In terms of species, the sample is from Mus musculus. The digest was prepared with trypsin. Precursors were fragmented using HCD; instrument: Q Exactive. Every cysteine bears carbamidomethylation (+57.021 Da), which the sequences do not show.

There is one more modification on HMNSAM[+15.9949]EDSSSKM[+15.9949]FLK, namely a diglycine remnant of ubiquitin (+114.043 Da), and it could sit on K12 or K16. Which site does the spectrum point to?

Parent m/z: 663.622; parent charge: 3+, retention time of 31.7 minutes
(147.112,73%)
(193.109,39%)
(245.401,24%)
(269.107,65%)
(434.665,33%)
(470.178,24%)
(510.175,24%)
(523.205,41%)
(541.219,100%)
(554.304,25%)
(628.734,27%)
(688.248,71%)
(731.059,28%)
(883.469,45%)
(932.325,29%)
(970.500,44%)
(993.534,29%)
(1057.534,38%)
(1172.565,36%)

Answer: K12 (HMNSAM[+15.9949]EDSSSK[+114.0429]M[+15.9949]FLK). y1 at 147.112 and y4 at 554.304: consistent with K12, not with K16.

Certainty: very high, 99%
Assigned peaks:
147.112  y1
269.107  b2
470.178  b4
510.175  b9^2
523.205  b5-18
541.219  b5
554.304  y4
688.248  b6
883.469  y6
932.325  b8
970.500  y7
993.534  y8-64
1057.534  y8
1172.565  y9